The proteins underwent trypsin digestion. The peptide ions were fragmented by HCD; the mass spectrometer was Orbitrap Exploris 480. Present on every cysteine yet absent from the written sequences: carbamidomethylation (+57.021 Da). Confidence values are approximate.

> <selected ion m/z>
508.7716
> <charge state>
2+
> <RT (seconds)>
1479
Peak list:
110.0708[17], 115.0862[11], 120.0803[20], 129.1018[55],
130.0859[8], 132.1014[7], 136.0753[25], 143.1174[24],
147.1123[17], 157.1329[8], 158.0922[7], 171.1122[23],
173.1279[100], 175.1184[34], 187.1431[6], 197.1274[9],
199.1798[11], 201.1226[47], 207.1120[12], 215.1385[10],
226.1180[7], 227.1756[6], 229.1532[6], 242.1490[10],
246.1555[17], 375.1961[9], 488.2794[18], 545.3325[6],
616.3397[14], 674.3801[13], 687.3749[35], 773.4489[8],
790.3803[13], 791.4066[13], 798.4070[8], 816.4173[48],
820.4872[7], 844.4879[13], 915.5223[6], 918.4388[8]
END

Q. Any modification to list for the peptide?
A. No, none to report.

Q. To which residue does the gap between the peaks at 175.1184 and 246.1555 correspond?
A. The distance between the peaks is 71.0371, which fits the residue mass of alanine (A), 71.0371.

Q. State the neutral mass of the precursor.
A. That works out to 1015.529 Da: (m/z − 1.00728) × 2.

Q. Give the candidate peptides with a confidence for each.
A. SLEAQLEAR (firm)

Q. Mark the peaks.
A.
173.1279	a2
816.4173	y7
201.1226	b2
687.3749	y6
175.1184	y1
488.2794	y4
246.1555	y2
616.3397	y5
242.1490	int QL
375.1961	y3
798.4070	y7-H2O
158.0922	y1-NH3

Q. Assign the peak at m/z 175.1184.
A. For m/z 175.1184, the assignment is y1: the last residue (R), charge 1+.

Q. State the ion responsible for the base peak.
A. m/z 173.1279 is identified as a2, representing the first 2 residues (SL), charge 1+, minus CO.

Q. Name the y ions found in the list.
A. y1, y2, y3, y4, y5, y6 and y7.

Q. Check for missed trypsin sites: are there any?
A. No missed cleavages.